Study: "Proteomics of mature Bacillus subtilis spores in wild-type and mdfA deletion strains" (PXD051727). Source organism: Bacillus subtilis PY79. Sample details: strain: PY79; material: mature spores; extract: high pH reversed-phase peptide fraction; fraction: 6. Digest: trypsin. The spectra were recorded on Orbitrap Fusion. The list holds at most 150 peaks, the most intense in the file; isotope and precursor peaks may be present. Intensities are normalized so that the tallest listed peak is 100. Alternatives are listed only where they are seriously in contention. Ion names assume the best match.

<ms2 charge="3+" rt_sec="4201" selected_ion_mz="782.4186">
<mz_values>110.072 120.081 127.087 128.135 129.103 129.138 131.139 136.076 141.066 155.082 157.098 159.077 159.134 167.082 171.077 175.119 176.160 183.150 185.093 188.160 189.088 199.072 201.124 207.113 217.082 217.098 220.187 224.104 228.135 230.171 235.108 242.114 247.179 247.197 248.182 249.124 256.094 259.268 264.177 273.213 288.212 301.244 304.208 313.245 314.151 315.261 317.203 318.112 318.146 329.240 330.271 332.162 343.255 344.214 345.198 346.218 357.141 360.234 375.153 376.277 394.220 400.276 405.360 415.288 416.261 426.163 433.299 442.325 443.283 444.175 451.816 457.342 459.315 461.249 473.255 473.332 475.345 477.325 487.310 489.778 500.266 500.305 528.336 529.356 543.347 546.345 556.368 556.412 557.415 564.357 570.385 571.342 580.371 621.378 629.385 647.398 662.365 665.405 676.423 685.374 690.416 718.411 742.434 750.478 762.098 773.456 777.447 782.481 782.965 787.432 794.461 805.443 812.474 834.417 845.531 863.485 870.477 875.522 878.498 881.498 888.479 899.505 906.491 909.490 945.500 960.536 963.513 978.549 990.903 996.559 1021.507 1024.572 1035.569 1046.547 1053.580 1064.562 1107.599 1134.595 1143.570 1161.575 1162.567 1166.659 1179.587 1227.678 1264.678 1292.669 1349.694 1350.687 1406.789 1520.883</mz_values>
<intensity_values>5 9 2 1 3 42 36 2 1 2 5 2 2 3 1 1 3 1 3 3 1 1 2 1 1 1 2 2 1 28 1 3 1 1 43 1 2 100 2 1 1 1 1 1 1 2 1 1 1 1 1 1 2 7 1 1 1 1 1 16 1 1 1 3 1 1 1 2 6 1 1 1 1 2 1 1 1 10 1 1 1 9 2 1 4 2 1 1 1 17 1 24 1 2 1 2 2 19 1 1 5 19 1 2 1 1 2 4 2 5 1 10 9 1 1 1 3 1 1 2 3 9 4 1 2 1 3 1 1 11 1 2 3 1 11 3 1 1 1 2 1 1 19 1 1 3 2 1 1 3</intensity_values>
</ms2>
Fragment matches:
- 376.277: y(1)
- 477.325: y(2)
- 564.357: y(3)
- 665.405: y(4)
- 812.474: y(5)
- 899.505: y(6)
- 996.559: y(7)
- 1053.580: y(8)
- 1166.659: y(9)
- 344.214: b(1)
- 443.283: b(2)
- 500.305: b(3)
- 571.342: b(4)
- 718.411: b(5)
- 805.443: b(6)
- 906.491: b(7)
- 963.513: b(8)
- 1064.562: b(9)
- 1179.587: b(10)
- 1292.669: b(11)
- 1349.694: b(12)
- 459.315: y(2)-H2O
- 546.345: y(3)-H2O
- 647.398: y(4)-H2O
- 794.461: y(5)-H2O
- 881.498: y(6)-H2O
- 978.549: y(7)-H2O
- 489.778: y(7)-H2O++
- 1035.569: y(8)-H2O
- 787.432: b(6)-H2O
- 888.479: b(7)-H2O
- 945.500: b(8)-H2O
- 1046.547: b(9)-H2O
- 1161.575: b(10)-H2O
- 415.288: a(2)
- 543.347: a(4)
- 690.416: a(5)
- 777.447: a(6)
- 878.498: a(7)
- 1264.678: a(11)
- 127.087: GP-CO internal
- 129.103: VG-CO internal
- 141.066: TG-H2O internal
- 155.082: GP internal
- 157.098: VG internal
- 159.077: TG internal
- 167.082: PS-H2O internal
- 171.077: ST-H2O internal
- 185.093: PS internal
- 189.088: ST internal
- 199.072: TD-H2O internal
- 207.113: FS-CO internal
- 217.082: TD internal
- 217.098: FS-H2O internal
- 224.104: GPS-H2O internal
- 228.135: VGA internal
- 235.108: FS internal
- 242.114: GPS internal
- 249.124: FT internal
- 314.151: PSF-H2O internal
- 332.162: PSF internal
- 375.153: TGTD internal
- 120.081: immonium F
- 230.171: whole tag
- 128.135: reporter ion
- 129.138: reporter ion
- 131.139: reporter ion
- 1350.687: b(12) isotope
Best hit: (+229.16)-NVGAFSTGTDLGPSFTSTK(+229.16)
P(correct): 99%
Mods: a TMT 6/10/11-plex tag on the N-terminus and a TMT 6/10/11-plex tag on K19
Precursor error: +1.0 ppm
Bond coverage: 18 of 18
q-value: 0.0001
Taxon: Bacillus subtilis
Precursor neutral mass: 2344.234 Da
Order not fixed by the main ion series: none